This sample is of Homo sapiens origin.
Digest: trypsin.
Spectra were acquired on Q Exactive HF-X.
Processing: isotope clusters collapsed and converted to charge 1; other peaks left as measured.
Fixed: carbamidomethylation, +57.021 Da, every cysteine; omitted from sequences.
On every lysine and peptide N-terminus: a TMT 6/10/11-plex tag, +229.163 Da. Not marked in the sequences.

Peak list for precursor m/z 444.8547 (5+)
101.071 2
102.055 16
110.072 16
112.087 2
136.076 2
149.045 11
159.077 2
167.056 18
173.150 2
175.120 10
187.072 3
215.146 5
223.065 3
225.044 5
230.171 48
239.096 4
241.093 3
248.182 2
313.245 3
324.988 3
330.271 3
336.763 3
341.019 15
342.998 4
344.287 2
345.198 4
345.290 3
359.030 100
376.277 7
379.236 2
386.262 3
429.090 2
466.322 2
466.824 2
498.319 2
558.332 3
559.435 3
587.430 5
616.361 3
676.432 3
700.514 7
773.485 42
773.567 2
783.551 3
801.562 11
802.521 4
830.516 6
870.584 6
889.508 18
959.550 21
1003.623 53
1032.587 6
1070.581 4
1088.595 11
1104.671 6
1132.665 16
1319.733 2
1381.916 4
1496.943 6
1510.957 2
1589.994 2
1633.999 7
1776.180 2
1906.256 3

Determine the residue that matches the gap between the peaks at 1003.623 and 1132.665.
Gap of 129.042 observed, consistent with residue mass 129.043 for glutamate (E).

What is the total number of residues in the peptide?
Length: 14 residues.

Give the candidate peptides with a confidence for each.
KLTSDEEGEPSGKR
Match confidence: confident, 99%

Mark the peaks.
ion	m/z
b5+	1003.62
tag ion	230.17
y5+	773.49
y7+	959.55
b6+	1132.67
imm(E)	102.06
y8+	1088.60
b3+	801.56
y1+	175.12
b2+	700.51
a6+	1104.67
b4-H2O+	870.58
b1+	587.43
y8-H2O+	1070.58
b3-H2O+	783.55
y4+	676.43
a1+	559.44
a3+	773.57
imm(R-NH3)	112.09

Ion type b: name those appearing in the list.
b1, b2, b3, b5 and b6.

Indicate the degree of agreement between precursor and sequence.
Error +0.2 ppm vs. calculated m/z 444.8546.

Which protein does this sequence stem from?
RNA polymerase-associated protein LEO1 (LEO1, Q8WVC0), residues 627 to 640.